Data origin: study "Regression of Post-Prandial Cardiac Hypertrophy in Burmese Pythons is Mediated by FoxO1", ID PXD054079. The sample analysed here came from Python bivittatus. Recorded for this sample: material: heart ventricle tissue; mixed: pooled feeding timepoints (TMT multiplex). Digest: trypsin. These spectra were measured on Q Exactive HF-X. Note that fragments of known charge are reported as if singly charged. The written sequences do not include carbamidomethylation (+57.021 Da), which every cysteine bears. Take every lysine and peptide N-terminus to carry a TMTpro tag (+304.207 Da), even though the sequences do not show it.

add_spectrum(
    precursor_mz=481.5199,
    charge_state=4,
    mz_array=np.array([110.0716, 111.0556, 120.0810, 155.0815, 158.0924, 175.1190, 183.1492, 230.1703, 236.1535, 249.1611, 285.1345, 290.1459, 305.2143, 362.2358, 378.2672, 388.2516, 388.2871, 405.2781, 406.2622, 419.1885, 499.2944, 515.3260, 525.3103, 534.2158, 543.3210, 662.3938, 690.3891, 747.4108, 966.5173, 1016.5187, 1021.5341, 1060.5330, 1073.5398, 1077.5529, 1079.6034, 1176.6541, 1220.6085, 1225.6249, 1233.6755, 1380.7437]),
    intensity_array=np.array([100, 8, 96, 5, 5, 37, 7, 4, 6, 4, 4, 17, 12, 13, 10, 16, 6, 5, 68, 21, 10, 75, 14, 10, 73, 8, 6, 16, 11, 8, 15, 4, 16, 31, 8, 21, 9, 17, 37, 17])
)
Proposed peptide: THFGPLKDEDR (99%)
PTMs: only the fixed ones | Chemical formula: C73[13C]14H137N19[15N]4O25 | Monoisotopic mass: 1922.0507 Da | Matched intensity: 79% | Bond coverage: 10 of 10 | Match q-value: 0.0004 | Source protein: NADH dehydrogenase [ubiquinone] flavoprotein 1, mitochondrial (NDUFV1, A0A9F2WE51) | Residues: 33-43 | Organism: Python bivittatus | Order not fixed by the main ion series: none
Labelled peaks:
175.12,y1+ +R
290.15,y2+ +D
419.19,y3+ +E
534.22,y4+ +D
966.52,y5+ +K
1079.60,y6+ +L
1176.65,y7+ +P
1233.68,y8+ +G
1380.74,y9+ +F
406.26,b1+ +T
543.32,b2+ +H
690.39,b3+ +F
747.41,b4+ +G
158.09,y1-NH3+
525.31,b2-H2O+
378.27,a1+
515.33,a2+
662.39,a3+
155.08,int GP
285.13,int HF
110.07,imm(H)
120.08,imm(F)
305.21,intact tag